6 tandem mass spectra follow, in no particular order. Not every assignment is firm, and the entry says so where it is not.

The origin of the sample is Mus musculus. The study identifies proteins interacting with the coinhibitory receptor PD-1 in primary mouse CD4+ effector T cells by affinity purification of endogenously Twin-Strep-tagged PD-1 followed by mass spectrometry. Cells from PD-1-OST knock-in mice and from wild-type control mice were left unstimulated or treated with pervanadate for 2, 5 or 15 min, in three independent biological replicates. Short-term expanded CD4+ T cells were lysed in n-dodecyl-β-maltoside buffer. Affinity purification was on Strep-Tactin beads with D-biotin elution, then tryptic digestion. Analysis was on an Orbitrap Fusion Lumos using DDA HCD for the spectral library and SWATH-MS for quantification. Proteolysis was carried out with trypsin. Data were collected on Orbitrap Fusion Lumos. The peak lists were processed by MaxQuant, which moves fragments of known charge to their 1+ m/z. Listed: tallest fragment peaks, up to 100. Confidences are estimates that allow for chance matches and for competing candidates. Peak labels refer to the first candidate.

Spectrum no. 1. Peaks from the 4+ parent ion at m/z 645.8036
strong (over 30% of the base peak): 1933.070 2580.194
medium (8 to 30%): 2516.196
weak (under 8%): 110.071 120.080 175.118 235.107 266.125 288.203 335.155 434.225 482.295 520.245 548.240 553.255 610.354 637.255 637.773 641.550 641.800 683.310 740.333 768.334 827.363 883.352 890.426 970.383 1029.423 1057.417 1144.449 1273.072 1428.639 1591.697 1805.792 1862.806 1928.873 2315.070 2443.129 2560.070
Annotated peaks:
175.118: y1
890.426: y8
1928.873: y17
2315.070: y21
2443.129: y22
266.125: b2
553.255: b5
1428.639: b13
1591.697: b14
1862.806: b17
641.550: precursor-17^4+
2580.194: precursor
110.071: imm. H
641.800: precursor-17^4+ M+1
Likeliest peptide: HQGVMVGM[+15.9949]GQK[+57.0215]DSYVGDEAQSKR [25%]; HQGVMVGM[+15.9949]GQKD[+57.0215]SYVGDEAQSKR [10%]; other [65%]

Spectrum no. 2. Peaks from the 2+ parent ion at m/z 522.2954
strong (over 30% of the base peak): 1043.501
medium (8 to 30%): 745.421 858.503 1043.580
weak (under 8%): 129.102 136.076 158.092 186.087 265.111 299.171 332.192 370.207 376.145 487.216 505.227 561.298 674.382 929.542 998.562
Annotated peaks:
561.298: y4
674.382: y5
745.421: y6
858.503: y7
929.542: y8
186.087: b2
299.171: b3
370.207: b4
158.092: a2
1043.580: precursor
Likeliest peptide: [+57.0215]-GALALEEKR [85%]; other [15%]
Mods: carbamidomethylation on the N-terminus | Precursor mass error: -0.8 ppm | Intensity explained: 37% | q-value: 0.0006

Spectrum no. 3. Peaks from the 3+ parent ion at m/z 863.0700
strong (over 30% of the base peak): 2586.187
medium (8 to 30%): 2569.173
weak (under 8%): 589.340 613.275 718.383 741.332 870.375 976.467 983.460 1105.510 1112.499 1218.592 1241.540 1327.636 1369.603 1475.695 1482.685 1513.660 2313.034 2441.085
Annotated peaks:
589.340: y5
718.383: y6
976.467: y8
1105.510: y9
1218.592: y10
1475.695: y12
870.375: b7
983.460: b8
1112.499: b9
1241.540: b10
1369.603: b11
1482.685: b12
2313.034: b19
2441.085: b20
613.275: b5-18
741.332: b6-18
Likeliest peptide: M[+15.9949]QQNIQE[-18.0106]LEEQLEEEESARQK [45%]; other [55%]

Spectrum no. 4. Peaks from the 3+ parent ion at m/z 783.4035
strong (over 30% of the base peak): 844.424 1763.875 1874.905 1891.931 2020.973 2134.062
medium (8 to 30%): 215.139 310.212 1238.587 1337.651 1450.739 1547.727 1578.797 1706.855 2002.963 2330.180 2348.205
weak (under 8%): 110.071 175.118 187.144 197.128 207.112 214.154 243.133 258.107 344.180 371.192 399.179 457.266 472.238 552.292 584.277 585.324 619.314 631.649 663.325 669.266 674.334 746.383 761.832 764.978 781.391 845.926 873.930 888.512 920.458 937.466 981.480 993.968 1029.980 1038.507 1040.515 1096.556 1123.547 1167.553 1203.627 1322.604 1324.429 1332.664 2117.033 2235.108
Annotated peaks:
175.118: y1
1706.855: y13
1763.875: y14
1891.931: y15
2134.062: y17
215.139: b2
344.180: b3
457.266: b4
585.324: b5
873.930: y14-17^2+
1874.905: y15-17
937.466: y15-18^2+
2117.033: y17-17
197.128: b2-18
187.144: a2
2348.205: precursor
243.133: internal-LE
371.192: internal-ELQ
Likeliest peptide: TLELQGLINDLQRERENLR and a calcium ion in place of two protons (+37.947 Da), position not fixed by the fragments [40%]; other [60%]

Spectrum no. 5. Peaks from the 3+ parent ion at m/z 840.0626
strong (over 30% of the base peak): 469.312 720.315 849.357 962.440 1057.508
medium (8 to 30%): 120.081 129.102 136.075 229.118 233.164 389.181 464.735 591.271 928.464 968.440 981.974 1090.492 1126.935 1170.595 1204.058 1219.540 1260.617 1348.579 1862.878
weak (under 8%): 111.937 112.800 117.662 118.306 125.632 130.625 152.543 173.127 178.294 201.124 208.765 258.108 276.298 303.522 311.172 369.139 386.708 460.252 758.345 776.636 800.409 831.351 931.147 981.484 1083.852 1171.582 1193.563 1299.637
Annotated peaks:
591.271: y5
720.315: y6
849.357: y7
962.440: y8
1090.492: y9
1219.540: y10
1348.579: y11
800.409: b6
928.464: b7
464.735: b7^2+
1057.508: b8
1170.595: b9
1299.637: b10
831.351: y7-18
258.108: internal-QE
Likeliest peptide: KM[+57.0215]QQNIQELEEQLEEEESAR [60%]; K[+57.0215]MQQNIQELEEQLEEEESAR [5%]; other [35%]

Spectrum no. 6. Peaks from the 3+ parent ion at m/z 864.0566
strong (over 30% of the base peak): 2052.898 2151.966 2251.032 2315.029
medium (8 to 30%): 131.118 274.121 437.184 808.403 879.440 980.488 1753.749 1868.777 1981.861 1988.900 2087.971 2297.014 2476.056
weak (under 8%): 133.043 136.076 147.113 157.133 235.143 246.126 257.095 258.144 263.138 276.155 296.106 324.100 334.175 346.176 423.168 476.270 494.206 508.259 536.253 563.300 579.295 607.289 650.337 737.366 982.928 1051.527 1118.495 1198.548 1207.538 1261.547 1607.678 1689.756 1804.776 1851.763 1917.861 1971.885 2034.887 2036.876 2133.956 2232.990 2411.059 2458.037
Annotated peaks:
147.113: y1
276.155: y2
476.270: y4
563.300: y5
650.337: y6
737.366: y7
808.403: y8
879.440: y9
1868.777: y17
1981.861: y18
2052.898: y19
2151.966: y20
2315.029: y21
274.121: b2
437.184: b3
536.253: b4
607.289: b5
1851.763: b16
258.144: y2-18
2034.887: y19-18
2133.956: y20-18
2297.014: y21-18
2411.059: y22-64
2458.037: y22-17
246.126: a2
508.259: a4
579.295: a5
235.143: internal-YV-28
263.138: internal-YV
296.106: internal-C[+57.0215]Y-28
324.100: internal-C[+57.0215]Y
334.175: internal-YVA
423.168: internal-C[+57.0215]YV
494.206: internal-C[+57.0215]YVA
133.043: imm. C(cam)
136.076: imm. Y
Likeliest peptide: LC[+57.0215]YVALGFEQEM[+15.9949]AT[+79.9663]AASSSSLEK selected as M+2 [65%]; LC[+57.0215]Y[+79.9663]VALGFEQEM[+15.9949]ATAASSSSLEK selected as M+2 [25%]